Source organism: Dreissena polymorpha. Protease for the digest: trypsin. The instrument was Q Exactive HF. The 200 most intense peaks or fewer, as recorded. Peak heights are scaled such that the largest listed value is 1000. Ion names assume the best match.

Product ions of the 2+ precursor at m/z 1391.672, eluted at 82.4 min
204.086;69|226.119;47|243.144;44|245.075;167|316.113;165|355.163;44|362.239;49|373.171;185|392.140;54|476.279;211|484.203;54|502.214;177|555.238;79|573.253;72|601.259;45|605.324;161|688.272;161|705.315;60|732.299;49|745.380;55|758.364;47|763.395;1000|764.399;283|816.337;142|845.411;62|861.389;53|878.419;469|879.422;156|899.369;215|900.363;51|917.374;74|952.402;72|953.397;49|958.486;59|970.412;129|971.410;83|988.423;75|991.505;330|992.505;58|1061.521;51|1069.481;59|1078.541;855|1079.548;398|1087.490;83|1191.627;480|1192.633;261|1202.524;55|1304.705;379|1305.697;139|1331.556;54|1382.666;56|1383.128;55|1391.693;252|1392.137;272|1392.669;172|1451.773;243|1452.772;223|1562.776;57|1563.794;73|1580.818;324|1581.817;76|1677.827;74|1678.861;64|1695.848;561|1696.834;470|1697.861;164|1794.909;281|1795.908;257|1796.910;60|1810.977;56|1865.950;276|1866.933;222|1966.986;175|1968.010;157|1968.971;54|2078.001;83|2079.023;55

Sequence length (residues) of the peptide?
It has 26 residues.

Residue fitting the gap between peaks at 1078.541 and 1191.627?
The spacing comes out at 113.086. That corresponds to leucine or isoleucine (L/I), residue mass 113.084.

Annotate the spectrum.
362.239 y3, 476.279 y4, 605.324 y5, 763.395 y7, 878.419 y8, 991.505 y9, 1078.541 y10, 1191.627 y11, 1304.705 y12, 1451.773 y13, 1580.818 y14, 1695.848 y15, 1794.909 y16, 1865.950 y17, 1966.986 y18, 373.171 b4, 502.214 b5, 573.253 b6, 688.272 b7, 816.337 b8, 917.374 b9, 988.423 b10, 1087.490 b11, 1202.524 b12, 1331.556 b13, 745.380 y7-H2O, 861.389 y8-NH3, 1061.521 y10-NH3, 1563.794 y14-NH3, 1677.827 y15-H2O, 355.163 b4-H2O, 484.203 b5-H2O, 555.238 b6-H2O, 899.369 b9-H2O, 970.412 b10-H2O, 1069.481 b11-H2O, 1382.666 parent-H2O++, 243.144 int. NK, 245.075 int. DE, 316.113 int. DEA, 764.399 y7 isotope, 879.422 y8 isotope, 971.410 b10-H2O isotope, 992.505 y9 isotope, 1079.548 y10 isotope, 1192.633 y11 isotope, 1305.697 y12 isotope, 1452.772 y13 isotope, 1581.817 y14 isotope, 1795.908 y16 isotope, 1796.910 y16 2nd isotope

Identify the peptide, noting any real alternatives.
* SGLDEADQTAVDEFLLSLDGTENKSK [0.99]

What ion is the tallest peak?
m/z 763.395, ion y7, the last 7 residues (GTENKSK), charge 1+.